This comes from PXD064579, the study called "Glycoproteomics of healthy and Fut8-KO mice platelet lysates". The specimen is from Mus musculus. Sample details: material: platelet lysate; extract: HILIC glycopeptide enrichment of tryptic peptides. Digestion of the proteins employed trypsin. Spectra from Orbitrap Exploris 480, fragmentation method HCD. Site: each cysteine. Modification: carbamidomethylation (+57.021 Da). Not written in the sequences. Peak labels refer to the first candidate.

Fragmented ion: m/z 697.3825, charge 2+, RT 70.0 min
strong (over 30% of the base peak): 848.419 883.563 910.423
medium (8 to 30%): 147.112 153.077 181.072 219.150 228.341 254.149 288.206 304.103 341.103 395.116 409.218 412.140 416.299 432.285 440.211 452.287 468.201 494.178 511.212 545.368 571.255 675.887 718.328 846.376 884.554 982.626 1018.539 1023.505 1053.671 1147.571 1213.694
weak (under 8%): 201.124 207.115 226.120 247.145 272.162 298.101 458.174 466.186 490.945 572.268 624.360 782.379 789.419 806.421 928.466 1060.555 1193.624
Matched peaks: 147.112 y1 +K; 432.285 y4 +ATL; 545.368 y5 +I; 883.563 y8 +PQL; 982.626 y9 +V; 1053.671 y10 +A; 1213.694 y11 +C; 181.072 b1 +[Carbamyl]-H; 341.103 b2 +C; 412.140 b3 +A; 511.212 b4 +V; 153.077 a1; 452.287 PQLI internal
Likeliest peptide: [Carbamyl]-HCAVPQLIATLK, 90%
PTMs: carbamylation on the N-terminus; Monoisotopic mass: 1392.7548 Da; Precursor mass error: -3.1 ppm; Share of listed intensity explained: 32%; Bonds covered: 7 of 11; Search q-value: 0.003; Protein: Platelet factor 4 (Pf4, Q9Z126); Location: 70-81; Protein's organism: Mus musculus; Precursor neutral mass: 1392.750 Da; Stretches of unproven order: P5-L7, A9-L11